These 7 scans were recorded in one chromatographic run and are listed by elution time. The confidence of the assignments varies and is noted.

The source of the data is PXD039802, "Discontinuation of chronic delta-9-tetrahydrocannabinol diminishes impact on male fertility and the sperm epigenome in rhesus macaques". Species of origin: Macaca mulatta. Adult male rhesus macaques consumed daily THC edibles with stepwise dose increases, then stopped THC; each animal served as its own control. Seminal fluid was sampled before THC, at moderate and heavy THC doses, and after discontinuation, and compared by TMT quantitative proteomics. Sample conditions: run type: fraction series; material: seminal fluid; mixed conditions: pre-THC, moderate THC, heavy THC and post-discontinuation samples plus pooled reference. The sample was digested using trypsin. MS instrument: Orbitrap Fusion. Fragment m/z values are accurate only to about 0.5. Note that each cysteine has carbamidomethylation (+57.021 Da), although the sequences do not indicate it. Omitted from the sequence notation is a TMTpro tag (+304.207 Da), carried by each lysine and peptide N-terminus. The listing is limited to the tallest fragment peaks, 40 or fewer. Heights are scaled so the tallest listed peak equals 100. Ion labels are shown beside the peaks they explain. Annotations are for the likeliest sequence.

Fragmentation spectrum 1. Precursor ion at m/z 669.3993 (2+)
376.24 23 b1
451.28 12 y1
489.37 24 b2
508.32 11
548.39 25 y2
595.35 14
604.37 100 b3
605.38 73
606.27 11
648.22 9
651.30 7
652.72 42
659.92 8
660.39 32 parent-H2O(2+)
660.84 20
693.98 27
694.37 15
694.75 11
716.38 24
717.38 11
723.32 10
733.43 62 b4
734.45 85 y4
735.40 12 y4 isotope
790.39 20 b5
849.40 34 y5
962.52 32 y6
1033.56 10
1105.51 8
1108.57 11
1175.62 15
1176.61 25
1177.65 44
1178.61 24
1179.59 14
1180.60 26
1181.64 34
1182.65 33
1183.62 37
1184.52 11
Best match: AIDEGPK 0.99
Formula: C47[13C]14H102N10[15N]4O18; Bond coverage: 6 of 6; Stretches of unproven order: none

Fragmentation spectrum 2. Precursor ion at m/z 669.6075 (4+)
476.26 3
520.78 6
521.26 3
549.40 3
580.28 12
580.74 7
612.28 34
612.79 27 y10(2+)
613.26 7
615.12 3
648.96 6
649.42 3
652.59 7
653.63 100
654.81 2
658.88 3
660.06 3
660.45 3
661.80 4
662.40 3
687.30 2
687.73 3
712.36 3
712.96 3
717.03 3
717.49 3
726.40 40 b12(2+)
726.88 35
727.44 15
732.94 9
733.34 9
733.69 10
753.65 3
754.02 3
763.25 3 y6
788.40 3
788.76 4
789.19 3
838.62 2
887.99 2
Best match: LRPGLGAAPGQEPPEHM(+15.99)AELQR picked at isotope +1 0.50

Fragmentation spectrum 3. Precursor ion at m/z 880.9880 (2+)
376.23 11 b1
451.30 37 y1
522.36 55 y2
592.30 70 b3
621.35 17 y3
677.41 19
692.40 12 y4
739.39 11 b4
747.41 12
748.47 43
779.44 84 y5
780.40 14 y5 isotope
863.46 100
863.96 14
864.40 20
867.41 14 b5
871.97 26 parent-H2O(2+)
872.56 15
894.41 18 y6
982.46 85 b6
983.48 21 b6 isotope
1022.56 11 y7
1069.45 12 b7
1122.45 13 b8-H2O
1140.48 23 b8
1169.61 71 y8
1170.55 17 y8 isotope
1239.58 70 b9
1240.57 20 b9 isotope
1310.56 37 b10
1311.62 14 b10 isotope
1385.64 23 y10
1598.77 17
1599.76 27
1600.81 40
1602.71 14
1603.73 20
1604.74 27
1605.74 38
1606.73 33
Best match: ATDFQDSAVAK 0.99
Formula: C65[13C]14H127N15[15N]4O25; Bond coverage: 9 of 10; Stretches of unproven order: T2-D3

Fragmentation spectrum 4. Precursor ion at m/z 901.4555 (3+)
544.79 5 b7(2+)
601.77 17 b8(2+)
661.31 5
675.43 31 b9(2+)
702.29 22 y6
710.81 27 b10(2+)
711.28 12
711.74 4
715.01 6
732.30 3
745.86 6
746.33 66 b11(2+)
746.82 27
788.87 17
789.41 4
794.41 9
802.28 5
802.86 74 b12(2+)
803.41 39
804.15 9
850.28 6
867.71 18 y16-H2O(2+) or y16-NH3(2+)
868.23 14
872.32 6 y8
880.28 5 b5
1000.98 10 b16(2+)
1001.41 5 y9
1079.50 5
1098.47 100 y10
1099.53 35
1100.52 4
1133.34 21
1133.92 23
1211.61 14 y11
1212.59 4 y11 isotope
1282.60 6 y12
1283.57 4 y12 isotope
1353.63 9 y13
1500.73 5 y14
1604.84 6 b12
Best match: TVSCQAHNFAAIPEGIPVDSER 0.99
Formula: C110[13C]7H185N31[15N]2O38S; Bond coverage: 10 of 21; Stretches of unproven order: T1-Q5, A6-H7, G15-I16, P17-R22

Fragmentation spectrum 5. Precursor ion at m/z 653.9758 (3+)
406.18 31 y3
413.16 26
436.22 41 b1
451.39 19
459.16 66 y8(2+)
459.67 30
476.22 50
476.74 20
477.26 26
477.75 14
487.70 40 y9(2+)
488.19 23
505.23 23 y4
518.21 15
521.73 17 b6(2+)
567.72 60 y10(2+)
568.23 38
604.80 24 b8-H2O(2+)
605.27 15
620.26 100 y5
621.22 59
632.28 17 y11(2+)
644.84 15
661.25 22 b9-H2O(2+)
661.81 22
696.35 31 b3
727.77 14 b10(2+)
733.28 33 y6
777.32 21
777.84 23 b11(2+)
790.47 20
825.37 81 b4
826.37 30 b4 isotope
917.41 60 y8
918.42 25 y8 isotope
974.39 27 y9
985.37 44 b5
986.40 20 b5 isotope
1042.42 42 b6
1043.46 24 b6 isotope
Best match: MPYECGPSLDVCAR picked at isotope +1 0.99
Formula: C76[13C]7H132N20[15N]2O26S3; Bond coverage: 9 of 13; Stretches of unproven order: P2-Y3, P7-S8, C12-R14

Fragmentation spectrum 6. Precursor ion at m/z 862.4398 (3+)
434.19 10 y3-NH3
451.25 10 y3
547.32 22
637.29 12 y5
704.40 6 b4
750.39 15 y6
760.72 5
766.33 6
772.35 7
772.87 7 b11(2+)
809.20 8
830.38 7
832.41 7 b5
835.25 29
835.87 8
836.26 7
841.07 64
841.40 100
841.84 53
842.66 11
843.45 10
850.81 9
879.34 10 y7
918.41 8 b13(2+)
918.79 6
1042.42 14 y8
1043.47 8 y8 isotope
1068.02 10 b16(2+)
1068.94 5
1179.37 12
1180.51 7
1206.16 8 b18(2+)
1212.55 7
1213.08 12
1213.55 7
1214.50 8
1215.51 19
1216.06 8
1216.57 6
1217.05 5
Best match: GQLTQLGM(+15.99)EQHYELGEYIR 0.99
Formula: C107[13C]7H178N28[15N]2O36S; Bond coverage: 8 of 18; Stretches of unproven order: G1-T4, L6-H11, G15-E16, Y17-I18

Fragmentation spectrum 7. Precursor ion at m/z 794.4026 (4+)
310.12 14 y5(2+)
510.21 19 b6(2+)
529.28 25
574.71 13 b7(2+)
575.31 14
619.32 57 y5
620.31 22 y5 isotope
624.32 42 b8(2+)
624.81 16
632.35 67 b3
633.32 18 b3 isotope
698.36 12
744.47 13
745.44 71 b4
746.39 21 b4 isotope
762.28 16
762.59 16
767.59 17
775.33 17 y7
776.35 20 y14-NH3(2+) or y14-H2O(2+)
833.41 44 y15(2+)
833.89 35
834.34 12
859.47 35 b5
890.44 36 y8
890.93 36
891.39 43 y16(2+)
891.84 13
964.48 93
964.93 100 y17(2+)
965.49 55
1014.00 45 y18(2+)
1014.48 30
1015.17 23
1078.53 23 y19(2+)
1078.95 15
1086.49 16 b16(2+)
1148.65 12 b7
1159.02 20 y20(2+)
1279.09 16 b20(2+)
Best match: DLVINCEVFDPQEHGNIN(+0.98)GVPPHLR 0.90
Formula: C133[13C]7H217N37[15N]2O43S; Bond coverage: 12 of 24; Stretches of unproven order: D1-V3, P11-N16, G19-V20, P21-R25